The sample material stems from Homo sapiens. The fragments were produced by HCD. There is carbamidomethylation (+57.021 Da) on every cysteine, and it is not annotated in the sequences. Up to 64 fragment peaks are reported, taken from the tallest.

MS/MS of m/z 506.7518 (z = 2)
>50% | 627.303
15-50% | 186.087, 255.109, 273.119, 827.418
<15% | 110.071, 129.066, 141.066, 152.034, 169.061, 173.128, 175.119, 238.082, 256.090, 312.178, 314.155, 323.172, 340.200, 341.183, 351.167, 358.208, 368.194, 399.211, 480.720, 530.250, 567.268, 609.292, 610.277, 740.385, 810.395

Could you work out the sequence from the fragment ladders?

Converting the precursor at m/z 506.7518 (2+) to neutral mass gives 1011.489 Da.

We read the y series from the C-terminus, starting from water plus a proton (19.018):
y1 175.119: +156.101 = R
y2 312.178: +137.059 = H
y3 399.211: +87.033 = S
y4 530.250: +131.039 = M
y5 627.303: +97.053 = P
y6 740.385: +113.082 = L/I
y7 827.418: +87.033 = S
Gap from the last y ion to MH+: 185.08 = a gap that may be A + N, or G + Q (this step gives no order)

b ladder, starting at 1.007 for a proton, read from the N-terminus:
b2 186.087: +185.080 = a gap that may be A + N, or G + Q (this step gives no order)
b3 273.119: +87.032 = S

What the steps support is <185.080>SLPMSHR; they leave the rest open. Leu and Ile weigh the same, so both are written L.

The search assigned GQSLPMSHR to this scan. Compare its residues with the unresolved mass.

Gap 185.080 -> GQ (185.080)
Whole peptide: calculated 1011.492 Da, measured 1011.489.

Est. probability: 0.99
Peaks accounted for: [(110.071, "immonium H"), (169.061, "b2-NH3+"), (175.119, "y1+"), (186.087, "b2+"), (255.109, "b3-H2O+"), (256.090, "b3-NH3+"), (273.119, "b3+"), (312.178, "y2+"), (314.155, "y5++"), (368.194, "b4-H2O+"), (399.211, "y3+"), (530.250, "y4+"), (609.292, "y5-H2O+"), (610.277, "y5-NH3+"), (627.303, "y5+"), (740.385, "y6+"), (810.395, "y7-NH3+"), (827.418, "y7+")]